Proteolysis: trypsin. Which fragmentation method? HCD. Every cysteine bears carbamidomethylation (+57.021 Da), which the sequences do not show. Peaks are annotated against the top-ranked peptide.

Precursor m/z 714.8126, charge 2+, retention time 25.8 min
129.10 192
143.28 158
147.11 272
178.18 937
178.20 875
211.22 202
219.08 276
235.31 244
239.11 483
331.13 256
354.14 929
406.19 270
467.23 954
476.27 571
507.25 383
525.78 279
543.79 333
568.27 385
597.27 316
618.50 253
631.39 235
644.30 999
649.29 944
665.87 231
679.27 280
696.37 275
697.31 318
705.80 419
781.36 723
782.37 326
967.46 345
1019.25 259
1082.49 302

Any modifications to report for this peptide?
No modification to report.

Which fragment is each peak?
147.11 y1; 406.19 y4; 507.25 y5; 644.30 y6; 781.36 y7; 967.46 y9; 1082.49 y10; 649.29 y12²⁺; 219.08 b2; 129.10 y1-H2O; 597.27 y11-NH3²⁺; 705.80 p-H2O²⁺; 331.13 SQD internal

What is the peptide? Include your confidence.
MSQDSVHHTSGDK, probability 99%

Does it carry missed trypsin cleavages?
None present.

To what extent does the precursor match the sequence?
With a calculated m/z of 714.8122, the error comes to +0.5 ppm.